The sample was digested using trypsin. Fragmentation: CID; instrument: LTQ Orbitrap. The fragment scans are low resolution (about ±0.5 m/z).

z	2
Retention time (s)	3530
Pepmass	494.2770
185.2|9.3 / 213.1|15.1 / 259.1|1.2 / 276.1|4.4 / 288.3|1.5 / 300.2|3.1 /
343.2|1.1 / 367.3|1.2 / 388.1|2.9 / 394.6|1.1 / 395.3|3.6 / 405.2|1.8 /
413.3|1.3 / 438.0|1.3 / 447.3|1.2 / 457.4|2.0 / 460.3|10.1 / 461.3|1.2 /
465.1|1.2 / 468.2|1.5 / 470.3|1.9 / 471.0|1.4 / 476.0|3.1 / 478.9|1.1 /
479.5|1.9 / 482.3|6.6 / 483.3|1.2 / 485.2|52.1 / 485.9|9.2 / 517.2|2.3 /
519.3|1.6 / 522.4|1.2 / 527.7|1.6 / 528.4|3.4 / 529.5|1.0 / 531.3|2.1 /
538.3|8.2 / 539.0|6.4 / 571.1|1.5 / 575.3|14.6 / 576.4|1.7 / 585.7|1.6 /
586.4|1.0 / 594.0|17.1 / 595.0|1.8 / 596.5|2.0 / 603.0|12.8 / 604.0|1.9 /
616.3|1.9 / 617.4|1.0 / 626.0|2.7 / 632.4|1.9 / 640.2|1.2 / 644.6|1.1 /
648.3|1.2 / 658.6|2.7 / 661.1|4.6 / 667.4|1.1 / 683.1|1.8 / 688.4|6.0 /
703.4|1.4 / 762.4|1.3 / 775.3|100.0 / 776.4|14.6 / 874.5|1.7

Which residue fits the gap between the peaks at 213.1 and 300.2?
A residue mass of 87.0, that of serine (S), matches the observed gap of 87.1.

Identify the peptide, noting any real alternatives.
IVSIDPTSR - 0.99

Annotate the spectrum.
a2 185.2, b2 213.1, b3 300.2, b4-H2O 395.3, y4 460.3, y4 M+1 461.3, precursor-H2O²⁺ 485.2, b5 528.4, b5 M+1 529.5, y5 575.3, y5 M+1 576.4, y6 688.4, y7 775.3, y7 M+1 776.4

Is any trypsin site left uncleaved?
No, none.

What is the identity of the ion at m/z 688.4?
For m/z 688.4, the assignment is y6: the last 6 residues (IDPTSR), charge 1+.

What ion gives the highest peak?
It is y7 at m/z 775.3: the last 7 residues (SIDPTSR), charge 1+.